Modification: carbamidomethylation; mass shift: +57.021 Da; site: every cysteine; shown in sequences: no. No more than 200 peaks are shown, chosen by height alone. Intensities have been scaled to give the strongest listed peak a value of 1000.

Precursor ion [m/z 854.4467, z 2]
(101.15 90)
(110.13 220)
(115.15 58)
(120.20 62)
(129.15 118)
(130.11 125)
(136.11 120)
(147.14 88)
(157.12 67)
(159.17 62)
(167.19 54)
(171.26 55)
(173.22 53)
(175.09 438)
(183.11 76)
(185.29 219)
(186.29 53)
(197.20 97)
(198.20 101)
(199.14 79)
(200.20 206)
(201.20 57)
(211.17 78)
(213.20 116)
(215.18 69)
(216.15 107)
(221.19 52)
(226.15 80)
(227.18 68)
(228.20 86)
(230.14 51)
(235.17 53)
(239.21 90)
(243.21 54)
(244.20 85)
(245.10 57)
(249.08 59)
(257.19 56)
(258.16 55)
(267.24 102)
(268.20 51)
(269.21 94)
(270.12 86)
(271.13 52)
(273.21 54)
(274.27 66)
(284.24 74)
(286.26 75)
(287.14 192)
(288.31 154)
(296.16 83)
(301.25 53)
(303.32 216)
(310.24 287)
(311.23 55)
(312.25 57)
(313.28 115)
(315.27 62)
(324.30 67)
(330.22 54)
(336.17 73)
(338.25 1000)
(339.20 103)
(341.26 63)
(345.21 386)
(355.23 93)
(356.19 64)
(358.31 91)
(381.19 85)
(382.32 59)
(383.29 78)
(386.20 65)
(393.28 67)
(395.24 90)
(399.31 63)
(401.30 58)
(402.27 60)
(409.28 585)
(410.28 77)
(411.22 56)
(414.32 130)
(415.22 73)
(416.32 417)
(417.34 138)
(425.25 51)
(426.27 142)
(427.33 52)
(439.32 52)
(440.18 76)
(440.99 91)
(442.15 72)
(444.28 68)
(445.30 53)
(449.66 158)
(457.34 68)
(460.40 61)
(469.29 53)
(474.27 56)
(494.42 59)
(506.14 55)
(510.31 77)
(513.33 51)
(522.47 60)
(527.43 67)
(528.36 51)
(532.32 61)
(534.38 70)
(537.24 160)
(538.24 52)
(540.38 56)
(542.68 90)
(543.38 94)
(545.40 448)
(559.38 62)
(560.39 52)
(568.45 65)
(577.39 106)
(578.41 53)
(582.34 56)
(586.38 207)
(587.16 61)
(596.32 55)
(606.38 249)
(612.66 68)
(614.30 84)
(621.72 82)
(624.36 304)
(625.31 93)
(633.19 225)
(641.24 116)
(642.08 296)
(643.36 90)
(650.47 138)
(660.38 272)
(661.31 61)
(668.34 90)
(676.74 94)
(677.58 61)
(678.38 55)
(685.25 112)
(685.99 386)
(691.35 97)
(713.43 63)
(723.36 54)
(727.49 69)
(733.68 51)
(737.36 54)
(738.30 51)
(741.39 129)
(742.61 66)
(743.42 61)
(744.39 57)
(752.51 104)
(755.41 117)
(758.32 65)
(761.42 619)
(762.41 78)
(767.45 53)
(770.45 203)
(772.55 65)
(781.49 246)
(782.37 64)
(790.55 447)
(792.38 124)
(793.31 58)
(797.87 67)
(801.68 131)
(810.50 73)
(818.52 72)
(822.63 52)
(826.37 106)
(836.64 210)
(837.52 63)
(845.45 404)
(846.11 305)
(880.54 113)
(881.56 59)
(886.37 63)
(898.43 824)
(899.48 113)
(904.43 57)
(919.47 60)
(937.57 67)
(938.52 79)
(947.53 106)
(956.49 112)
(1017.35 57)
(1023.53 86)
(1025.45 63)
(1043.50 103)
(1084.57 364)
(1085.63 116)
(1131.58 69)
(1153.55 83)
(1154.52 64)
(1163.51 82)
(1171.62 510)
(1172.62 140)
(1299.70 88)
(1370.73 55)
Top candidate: [Gln->pyro-Glu]-QLIAQSWHTDEIRK
Estimated confidence: almost certain, 99%
Competing matches: n/a
Calculated mass: 1706.8740 Da
Precursor mass error: +2.8 ppm
Intensity explained: 41%
Assigned peaks:
110.13,Imm-H
129.15,y1-H2O
130.11,y1-NH3
147.14,y1
159.17,Imm-W
197.20,a2
303.32,y2
310.24,a3
338.25,b3
381.19,a4
399.31,y3-NH3
409.28,b4
410.28,b4 M+1
416.32,y3
417.34,y3 M+1
537.24,b5
538.24,b5 M+1
545.40,y4
586.38,y9 2+
596.32,a6
606.38,b6-H2O
624.36,b6
625.31,b6 M+1
643.36,y5-NH3
650.47,y10 2+
660.38,y5
661.31,y5 M+1
685.99,y11 2+
761.42,y6
762.41,y6 M+1
792.38,b7-H2O
810.50,b7
845.45,precursor-H2O 2+
898.43,y7
899.48,y7 M+1
947.53,b8
1084.57,y8
1085.63,y8 M+1
1153.55,y9-H2O
1163.51,b10
1171.62,y9
1172.62,y9 M+1
1299.70,y10
1370.73,y11

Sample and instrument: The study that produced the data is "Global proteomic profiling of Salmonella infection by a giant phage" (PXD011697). The specimen is from Salmonella phage SPN3US. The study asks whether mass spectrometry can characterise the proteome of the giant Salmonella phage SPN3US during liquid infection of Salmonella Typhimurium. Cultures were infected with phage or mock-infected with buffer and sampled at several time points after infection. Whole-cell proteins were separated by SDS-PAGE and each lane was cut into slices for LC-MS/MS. Conditions of this sample: material: cells; medium: M9CA medium with glucose. Cleavage enzyme: trypsin. The experiment used Orbitrap Fusion Lumos as its mass spectrometer. Fragment tolerance: 0.5 m/z.